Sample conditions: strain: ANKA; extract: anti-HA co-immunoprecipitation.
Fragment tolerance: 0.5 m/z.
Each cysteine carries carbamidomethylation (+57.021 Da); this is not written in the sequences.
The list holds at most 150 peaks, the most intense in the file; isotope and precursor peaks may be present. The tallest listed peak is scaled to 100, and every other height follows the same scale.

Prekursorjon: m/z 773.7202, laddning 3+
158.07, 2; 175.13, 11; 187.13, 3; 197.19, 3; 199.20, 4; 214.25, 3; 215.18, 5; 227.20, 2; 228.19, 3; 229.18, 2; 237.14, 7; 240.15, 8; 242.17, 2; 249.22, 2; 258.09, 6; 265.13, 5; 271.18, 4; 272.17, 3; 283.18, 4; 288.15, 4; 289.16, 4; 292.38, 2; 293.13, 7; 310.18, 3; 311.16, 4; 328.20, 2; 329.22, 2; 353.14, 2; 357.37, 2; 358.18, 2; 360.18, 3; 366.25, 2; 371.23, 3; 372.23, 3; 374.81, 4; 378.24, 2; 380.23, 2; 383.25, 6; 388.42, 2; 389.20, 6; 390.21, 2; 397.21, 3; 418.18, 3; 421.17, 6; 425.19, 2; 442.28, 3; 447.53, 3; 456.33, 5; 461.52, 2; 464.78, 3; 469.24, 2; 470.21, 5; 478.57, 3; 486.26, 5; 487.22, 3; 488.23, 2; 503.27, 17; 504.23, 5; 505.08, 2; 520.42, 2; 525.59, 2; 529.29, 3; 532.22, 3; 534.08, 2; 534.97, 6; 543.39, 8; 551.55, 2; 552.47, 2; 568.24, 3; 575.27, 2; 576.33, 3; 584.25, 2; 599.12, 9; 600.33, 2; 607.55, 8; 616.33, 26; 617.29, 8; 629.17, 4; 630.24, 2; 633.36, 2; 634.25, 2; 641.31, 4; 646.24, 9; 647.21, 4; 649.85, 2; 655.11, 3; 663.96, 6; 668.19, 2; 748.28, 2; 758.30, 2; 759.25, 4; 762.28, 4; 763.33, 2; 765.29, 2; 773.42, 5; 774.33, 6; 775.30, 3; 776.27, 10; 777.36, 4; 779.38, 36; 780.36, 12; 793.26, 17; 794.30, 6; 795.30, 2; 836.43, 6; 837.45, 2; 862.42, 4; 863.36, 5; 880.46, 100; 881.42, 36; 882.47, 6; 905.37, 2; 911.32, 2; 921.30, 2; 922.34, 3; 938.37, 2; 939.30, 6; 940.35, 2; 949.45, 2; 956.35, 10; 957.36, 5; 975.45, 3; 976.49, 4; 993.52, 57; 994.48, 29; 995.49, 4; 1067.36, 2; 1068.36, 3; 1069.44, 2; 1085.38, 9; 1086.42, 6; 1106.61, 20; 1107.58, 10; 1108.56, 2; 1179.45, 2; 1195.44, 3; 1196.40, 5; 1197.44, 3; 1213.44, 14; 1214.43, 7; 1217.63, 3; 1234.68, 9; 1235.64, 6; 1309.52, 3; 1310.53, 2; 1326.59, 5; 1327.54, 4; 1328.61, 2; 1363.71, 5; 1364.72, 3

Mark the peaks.
175.13 = y(1) | 288.15 = y(2) | 289.16 = b(2) | 371.23 = y(3)-H2O | 389.20 = y(3) | 418.18 = b(3) | 503.27 = y(4) | 532.22 = b(4) | 543.39 = b(8)++ | 616.33 = y(5) | 617.29 = y(5) 13C | 646.24 = b(5) | 647.21 = b(5) 13C | 776.27 = b(6)-NH3 | 777.36 = b(6)-NH3 13C | 779.38 = y(6) | 780.36 = y(6) 13C | 793.26 = b(6) | 794.30 = b(6) 13C | 862.42 = y(7)-H2O | 880.46 = y(7) | 881.42 = y(7) 13C | 956.35 = b(7) | 957.36 = b(7) 13C | 993.52 = y(8) | 994.48 = y(8) 13C | 1067.36 = b(8)-H2O | 1085.38 = b(8) | 1086.42 = b(8) 13C | 1106.61 = y(9) | 1107.58 = y(9) 13C | 1213.44 = b(9) | 1214.43 = b(9) 13C | 1234.68 = y(10) | 1235.64 = y(10) 13C | 1326.59 = b(10) | 1327.54 = b(10) 13C | 1363.71 = y(11) | 1364.72 = y(11) 13C

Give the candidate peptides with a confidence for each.
CKENNFYEQLITYLNTLR, probability 0.99